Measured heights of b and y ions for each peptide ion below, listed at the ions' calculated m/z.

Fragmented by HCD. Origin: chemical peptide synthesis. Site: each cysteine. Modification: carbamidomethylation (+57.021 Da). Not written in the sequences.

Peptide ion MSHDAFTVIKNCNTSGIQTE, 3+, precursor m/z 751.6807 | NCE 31
<pre>
	148.060/34 [y1]
	249.108/100 [y2]
	356.139/9 [b3]
	377.167/6 [y3]
	471.166/11 [b4]
	542.203/22 [b5]
	689.271/20 [b6]
	735.352/10 [y7]
	790.319/24 [b7]
	882.396/26 [b16++]
	889.387/30 [b8]
	1002.471/31 [b9]
	1002.967/9 [b18++]
</pre>

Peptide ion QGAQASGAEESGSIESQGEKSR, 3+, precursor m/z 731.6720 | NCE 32
<pre>
	175.119/20 [y1]
	186.087/36 [b2]
	257.124/72 [b3]
	262.151/20 [y2]
	385.183/18 [b4]
	396.204/23 [y7++]
	576.310/54 [y5]
	589.294/16 [y11++]
	632.810/34 [y12++]
	697.331/26 [y13++]
	704.369/17 [y6]
	761.853/24 [y14++]
	791.401/83 [y7]
	797.371/16 [y15++]
	825.882/69 [y16++]
	869.398/96 [y17++]
	904.917/71 [y18++]
	920.443/100 [y8]
	968.946/27 [y19++]
	1004.464/19 [y20++]
	1033.527/39 [y9]
	1177.581/47 [y11]
	1264.613/38 [y12]
	1393.655/30 [y13]
</pre>

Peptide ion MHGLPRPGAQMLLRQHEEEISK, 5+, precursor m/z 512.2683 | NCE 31
<pre>
	147.113/57 [y1]
	234.145/68 [y2]
	269.107/100 [b2]
	326.128/16 [b3]
	346.687/4 [b6++]
	347.229/20 [y3]
	439.212/9 [b4]
	459.242/11 [b9++]
	468.253/5 [b13+++]
	476.271/15 [y4]
	520.287/7 [b14+++]
	523.272/25 [b10++]
	562.973/10 [b15+++]
	571.298/6 [y14+++]
	578.291/9 [y9++]
	588.792/5 [b11++]
	590.305/5 [y15+++]
	605.314/28 [y5]
	608.659/13 [b16+++]
	622.656/4 [y16+++]
	634.833/15 [y10++]
	645.334/8 [b12++]
	651.673/9 [b17+++]
	691.375/17 [y11++]
	694.688/23 [b18+++]
	707.041/58 [y18+++]
	734.357/7 [y6]
	737.702/4 [b19+++]
	756.896/7 [y12++]
	933.481/8 [y16++]
</pre>

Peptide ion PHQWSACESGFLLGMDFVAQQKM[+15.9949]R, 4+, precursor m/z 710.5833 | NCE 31
<pre>
	175.119/9 [y1]
	235.119/18 [b2]
	275.132/1 [b4++]
	318.648/3 [b5++]
	322.154/6 [y2]
	354.167/2 [b6++]
	363.178/16 [b3]
	389.205/1 [y6++]
	434.182/5 [b7++]
	438.740/3 [y7++]
	450.249/5 [y3]
	498.703/9 [b8++]
	512.274/11 [y8++]
	542.219/7 [b9++]
	549.257/11 [b4]
	567.293/1 [y14+++]
	569.787/11 [y9++]
	570.730/14 [b10++]
	578.308/8 [y4]
	635.308/13 [y10++]
	636.289/12 [b5]
	644.264/14 [b11++]
	663.818/100 [y11++]
	700.806/6 [b12++]
	706.366/13 [y5]
	707.326/25 [b6]
	711.669/3 [y18+++]
	720.360/86 [y12++]
	776.902/37 [y13++]
	777.404/57 [y6]
	850.437/12 [y14++]
	867.357/8 [b7]
	876.472/9 [y7]
	878.947/21 [y15++]
	922.463/20 [y16++]
	986.985/7 [y17++]
	996.399/6 [b8]
	1023.540/6 [y8]
	1067.000/2 [y18++]
	1083.431/3 [b9]
	1138.567/6 [y9]
	1140.453/15 [b10]
	1287.521/9 [b11]
	1326.629/8 [y11]
	1400.605/3 [b12]
	1439.713/2 [y12]
</pre>

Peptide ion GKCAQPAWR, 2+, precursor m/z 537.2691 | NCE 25
<pre>
	175.119/12 [y1]
	186.124/57 [b2]
	346.154/25 [b3]
	417.191/15 [b4]
	444.711/14 [y7++]
	508.758/12 [y8++]
	529.288/91 [y4]
	545.250/31 [b5]
	657.347/29 [y5]
	728.384/55 [y6]
	888.414/100 [y7]
	899.419/3 [b8]
</pre>

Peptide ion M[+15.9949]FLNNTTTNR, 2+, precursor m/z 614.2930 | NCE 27
<pre>
	175.119/11 [y1]
	289.162/8 [y2]
	295.111/54 [b2]
	390.210/13 [y3]
	408.195/56 [b3]
	410.699/1 [y7++]
	467.241/5 [y8++]
	491.257/23 [y4]
	522.238/9 [b4]
	540.775/2 [y9++]
	592.305/27 [y5]
	636.281/5 [b5]
	706.348/40 [y6]
	737.329/3 [b6]
	820.391/100 [y7]
	933.475/69 [y8]
	1080.543/10 [y9]
</pre>

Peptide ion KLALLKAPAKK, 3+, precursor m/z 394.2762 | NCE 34
<pre>
	147.113/33 [y1]
	222.152/33 [y4++]
	242.186/16 [b2]
	257.671/6 [y5++]
	275.208/27 [y2]
	313.223/10 [b3]
	321.719/6 [y6++]
	346.245/20 [y3]
	378.261/4 [y7++]
	426.307/30 [b4]
	434.803/7 [y8++]
	443.298/100 [y4]
	470.321/8 [y9++]
	514.335/50 [y5]
	526.863/6 [y10++]
	539.392/16 [b5]
	642.430/26 [y6]
	667.487/4 [b6]
	738.524/2 [b7]
	755.514/17 [y7]
	868.598/5 [y8]
	906.614/2 [b9]
</pre>

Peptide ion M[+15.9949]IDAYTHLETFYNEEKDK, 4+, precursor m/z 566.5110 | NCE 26
<pre>
	147.113/8 [y1]
	260.142/1 [y4++]
	261.127/13 [b2]
	262.140/2 [y2]
	376.154/4 [b3]
	381.685/6 [y6++]
	390.235/4 [y3]
	424.684/5 [b7++]
	463.217/8 [y7++]
	481.226/1 [b8++]
	518.247/7 [y12+++]
	519.277/12 [y4]
	536.751/1 [y8++]
	545.747/7 [b9++]
	551.930/21 [y13+++]
	587.275/12 [y9++]
	596.271/7 [b10++]
	606.284/18 [y14+++]
	629.964/14 [y15+++]
	648.320/11 [y5]
	651.796/9 [y10++]
	668.306/100 [y16+++]
	669.805/2 [b11++]
	706.000/10 [y17+++]
	708.338/14 [y11++]
	762.363/15 [y6]
	776.868/10 [y12++]
	827.391/8 [y13++]
	908.923/7 [y14++]
	925.426/6 [y7]
	944.442/2 [y15++]
	1001.955/4 [y16++]
	1191.535/2 [b10]
</pre>

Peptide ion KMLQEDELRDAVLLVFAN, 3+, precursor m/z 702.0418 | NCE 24
<pre>
	133.061/26 [y1]
	204.098/18 [y2]
	351.166/13 [y3]
	450.235/4 [y4]
	714.861/4 [b12++]
	771.403/22 [b13++]
	827.945/70 [b14++]
	877.479/100 [b15++]
	951.014/32 [b16++]
	986.532/24 [b17++]
</pre>

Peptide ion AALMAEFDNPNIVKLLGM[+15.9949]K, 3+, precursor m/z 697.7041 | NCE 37
<pre>
	143.081/34 [b2]
	147.113/28 [y1]
	256.166/100 [b3]
	294.148/9 [y2]
	351.170/34 [y3]
	387.206/10 [b4]
	464.254/17 [y4]
	564.844/25 [y10++]
	577.338/20 [y5]
	621.866/8 [y11++]
	679.379/8 [y12++]
	705.433/22 [y6]
	752.913/6 [y13++]
	804.501/15 [y7]
	852.953/7 [y15++]
	917.585/8 [y8]
	1031.628/8 [y9]
	1128.681/27 [y10]
</pre>

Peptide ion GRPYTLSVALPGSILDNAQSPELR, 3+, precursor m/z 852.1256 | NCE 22
<pre>
	175.119/10 [y1]
	214.130/2 [b2]
	288.203/7 [y2]
	365.198/1 [y6++]
	388.208/2 [b7++]
	417.246/1 [y3]
	437.743/9 [b8++]
	457.738/1 [y8++]
	473.261/57 [b9++]
	514.298/50 [y4]
	529.803/37 [b10++]
	571.794/10 [y10++]
	575.294/1 [b5]
	578.330/4 [b11++]
	601.330/44 [y5]
	606.840/3 [b12++]
	628.336/4 [y11++]
	650.356/16 [b13++]
	671.852/1 [y12++]
	688.378/3 [b6]
	706.898/17 [b14++]
	729.389/27 [y6]
	748.889/100 [y14++]
	763.440/13 [b15++]
	775.410/3 [b7]
	800.426/13 [y7]
	805.431/11 [y15++]
	820.954/8 [b16++]
	840.949/2 [y16++]
	874.478/7 [b8]
	877.975/3 [b17++]
	913.494/15 [b18++]
	914.469/20 [y8]
	945.515/28 [b9]
	977.523/11 [b19++]
	1021.039/14 [b20++]
	1029.496/32 [y9]
	1058.599/69 [b10]
	1134.087/2 [b22++]
	1142.580/28 [y10]
	1190.629/2 [b23++]
	1212.674/2 [b12]
	1255.664/3 [y11]
	1299.706/3 [b13]
	1342.696/2 [y12]
	1399.718/3 [y13]
	1412.790/5 [b14]
	1496.770/28 [y14]
	1525.874/1 [b15]
	1609.854/1 [y15]
</pre>